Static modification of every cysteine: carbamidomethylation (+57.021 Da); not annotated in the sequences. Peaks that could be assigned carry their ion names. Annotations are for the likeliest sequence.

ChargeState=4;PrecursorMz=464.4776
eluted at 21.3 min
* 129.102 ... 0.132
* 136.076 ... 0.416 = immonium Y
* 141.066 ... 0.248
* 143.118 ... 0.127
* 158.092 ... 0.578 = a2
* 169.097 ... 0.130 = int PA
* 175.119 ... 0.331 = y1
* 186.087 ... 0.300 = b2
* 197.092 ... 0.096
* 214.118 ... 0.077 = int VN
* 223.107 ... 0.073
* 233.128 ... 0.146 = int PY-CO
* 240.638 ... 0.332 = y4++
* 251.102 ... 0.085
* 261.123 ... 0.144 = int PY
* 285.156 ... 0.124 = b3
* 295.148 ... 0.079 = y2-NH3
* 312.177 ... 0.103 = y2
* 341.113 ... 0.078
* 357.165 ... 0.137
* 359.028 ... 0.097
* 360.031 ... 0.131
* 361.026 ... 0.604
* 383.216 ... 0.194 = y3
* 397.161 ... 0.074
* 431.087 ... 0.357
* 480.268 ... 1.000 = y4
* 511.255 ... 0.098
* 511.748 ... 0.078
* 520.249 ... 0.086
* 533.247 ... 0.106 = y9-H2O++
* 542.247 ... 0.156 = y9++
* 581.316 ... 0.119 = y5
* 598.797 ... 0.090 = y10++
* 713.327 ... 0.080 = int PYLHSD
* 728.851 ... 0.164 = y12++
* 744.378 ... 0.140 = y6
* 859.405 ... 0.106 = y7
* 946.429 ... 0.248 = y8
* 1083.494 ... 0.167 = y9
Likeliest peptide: NAVNPYLHSDYTPAHR (near certain)
PTMs: none
Error: +0.2 ppm
Share of listed intensity explained: 68%
Bond coverage: 13 of 15
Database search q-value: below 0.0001
Observed mass: 1853.881 Da
Residues the ladder does not order: N1-A2, P5-Y6

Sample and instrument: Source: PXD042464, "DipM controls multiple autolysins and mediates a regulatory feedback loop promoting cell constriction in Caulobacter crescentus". The origin of the sample is Caulobacter vibrioides. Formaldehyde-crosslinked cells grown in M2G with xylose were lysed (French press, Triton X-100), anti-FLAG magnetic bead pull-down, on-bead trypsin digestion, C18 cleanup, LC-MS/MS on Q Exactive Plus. The sample: strain: NA1000 derivative; material: cells; extract: anti-FLAG co-immunoprecipitation after formaldehyde crosslinking. The digestion used trypsin. MS/MS on Q Exactive Plus, fragmentation by HCD.